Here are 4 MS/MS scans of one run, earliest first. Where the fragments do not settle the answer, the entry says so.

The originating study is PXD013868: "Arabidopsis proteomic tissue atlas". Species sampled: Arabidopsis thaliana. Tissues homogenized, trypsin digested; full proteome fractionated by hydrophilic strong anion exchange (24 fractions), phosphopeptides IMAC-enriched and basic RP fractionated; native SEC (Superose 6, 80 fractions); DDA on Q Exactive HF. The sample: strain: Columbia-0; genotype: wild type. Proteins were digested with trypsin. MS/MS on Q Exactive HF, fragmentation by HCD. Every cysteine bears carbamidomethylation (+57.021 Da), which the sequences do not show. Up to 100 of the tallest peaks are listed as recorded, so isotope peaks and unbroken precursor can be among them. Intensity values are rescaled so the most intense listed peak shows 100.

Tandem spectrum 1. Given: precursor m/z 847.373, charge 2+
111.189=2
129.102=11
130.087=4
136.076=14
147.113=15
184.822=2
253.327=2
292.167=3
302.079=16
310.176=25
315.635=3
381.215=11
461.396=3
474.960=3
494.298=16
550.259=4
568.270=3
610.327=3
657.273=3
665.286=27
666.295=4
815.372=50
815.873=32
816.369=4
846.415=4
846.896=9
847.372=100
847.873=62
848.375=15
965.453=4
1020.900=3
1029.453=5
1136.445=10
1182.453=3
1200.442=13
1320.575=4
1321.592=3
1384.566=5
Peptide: RYTEN(+0.98)GM(+15.99)SEDLAYK - 0.90
Matched peaks:
* 129.102 = y1-18
* 130.087 = y1-17
* 136.076 = immonium Y
* 147.113 = y1
* 292.167 = y2-18
* 310.176 = y2
* 381.215 = y3
* 494.298 = y4
* 550.259 = b4
* 657.273 = b11^2
* 665.286 = b5
* 666.295 = b5+i
* 815.372 = p-64^2
* 815.873 = p-64^2+i
* 816.369 = p-64^2+2i
* 847.372 = p^2
* 847.873 = p^2+i
* 848.375 = p^2+2i
* 965.453 = y9-64
* 1029.453 = y9
* 1136.445 = b10-64
* 1182.453 = b10-18
* 1200.442 = b10
* 1320.575 = b12-64
* 1384.566 = b12

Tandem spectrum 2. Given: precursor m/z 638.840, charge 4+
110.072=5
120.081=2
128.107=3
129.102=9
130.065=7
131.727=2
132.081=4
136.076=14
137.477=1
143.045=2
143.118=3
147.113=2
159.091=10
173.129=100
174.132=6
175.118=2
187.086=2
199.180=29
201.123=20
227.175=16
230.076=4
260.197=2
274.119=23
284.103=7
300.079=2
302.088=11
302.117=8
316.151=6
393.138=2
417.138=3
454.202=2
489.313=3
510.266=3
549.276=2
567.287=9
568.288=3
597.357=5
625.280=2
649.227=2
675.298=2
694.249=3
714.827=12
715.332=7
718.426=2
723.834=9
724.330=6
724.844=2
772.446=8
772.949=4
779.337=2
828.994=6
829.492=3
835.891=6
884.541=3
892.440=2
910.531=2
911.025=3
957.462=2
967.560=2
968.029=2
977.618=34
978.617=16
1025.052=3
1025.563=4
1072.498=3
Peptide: SIDWDNYITNTHIPGLITHVLK with an M+2 precursor - 0.98
Matched peaks:
* 110.072 = immonium H
* 129.102 = y1-18
* 136.076 = immonium Y
* 147.113 = y1
* 159.091 = immonium W
* 173.129 = a2
* 174.132 = a2+i
* 199.180 = internal-LI-28
* 201.123 = b2
* 227.175 = internal-LI
* 230.076 = internal-DN
* 260.197 = y2
* 316.151 = b3
* 393.138 = internal-DNY
* 417.138 = internal-DWD
* 454.202 = internal-TNTH
* 489.313 = y9^2
* 772.446 = y14^2
* 772.949 = y14^2+i
* 828.994 = y15^2
* 829.492 = y15^2+i
* 835.891 = b14^2
* 910.531 = y16^2
* 911.025 = y16^2+i
* 967.560 = y17^2
* 977.618 = y9
* 978.617 = y9+i
* 1025.052 = y18^2

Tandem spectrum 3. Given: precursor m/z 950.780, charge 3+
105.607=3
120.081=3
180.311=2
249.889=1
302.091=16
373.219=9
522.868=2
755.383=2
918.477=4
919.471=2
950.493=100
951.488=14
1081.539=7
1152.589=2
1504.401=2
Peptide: SDVLHPCDVM(+15.99)EDVAIAYGFNNIPTR with an M+1 precursor - 0.60
Matched peaks:
* 120.081 = immonium F
* 373.219 = y3
* 918.477 = y8
* 1081.539 = y9
* 1152.589 = y10

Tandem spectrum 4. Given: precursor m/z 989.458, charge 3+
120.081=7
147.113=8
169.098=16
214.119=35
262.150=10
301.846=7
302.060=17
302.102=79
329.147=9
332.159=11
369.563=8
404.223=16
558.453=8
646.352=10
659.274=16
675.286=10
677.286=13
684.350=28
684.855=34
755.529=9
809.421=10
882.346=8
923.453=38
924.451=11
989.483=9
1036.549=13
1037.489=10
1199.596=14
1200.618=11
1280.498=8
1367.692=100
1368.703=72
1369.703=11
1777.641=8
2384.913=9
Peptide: M(+15.99)SDETIGCSLADAASAPAYLNYLEAASR with an M+3 precursor - 0.90
Matched peaks:
* 169.098 = internal-AP
* 262.150 = y2
* 329.147 = internal-ADAA
* 332.159 = internal-PAY
* 404.223 = y4
* 646.352 = y6
* 684.350 = y12^2
* 684.855 = y12^2+i
* 809.421 = y7
* 923.453 = y8
* 924.451 = y8+i
* 1036.549 = y9
* 1199.596 = y10
* 1367.692 = y12
* 1368.703 = y12+i
* 1369.703 = y12+2i